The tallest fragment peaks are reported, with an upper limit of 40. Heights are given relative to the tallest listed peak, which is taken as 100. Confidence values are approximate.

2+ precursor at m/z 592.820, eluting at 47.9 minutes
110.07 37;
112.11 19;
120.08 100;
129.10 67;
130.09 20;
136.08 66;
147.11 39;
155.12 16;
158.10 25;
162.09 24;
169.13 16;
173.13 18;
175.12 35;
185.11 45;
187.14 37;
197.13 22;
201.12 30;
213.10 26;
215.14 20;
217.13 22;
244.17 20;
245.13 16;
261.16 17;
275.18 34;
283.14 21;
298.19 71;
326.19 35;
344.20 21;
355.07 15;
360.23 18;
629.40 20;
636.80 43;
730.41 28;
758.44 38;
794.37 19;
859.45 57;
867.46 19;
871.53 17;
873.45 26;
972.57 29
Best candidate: (+26.02)-LWEEQLAAAK - 35%
Measured neutral mass: 1183.625 Da
Peak assignments: {"147.11": "y1", "360.23": "y4", "730.41": "y7", "859.45": "y8", "326.19": "b2", "129.10": "y1-H2O", "130.09": "y1-NH3", "201.12": "y2-NH3", "112.11": "a1", "298.19": "a2"}

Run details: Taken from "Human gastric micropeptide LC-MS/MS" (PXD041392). Organism(s): Homo sapiens. Conditions of this sample: extract: 3-10 kDa ultrafiltration fraction. Protein digestion was performed with trypsin. Spectra from Orbitrap Fusion Lumos, fragmentation method HCD.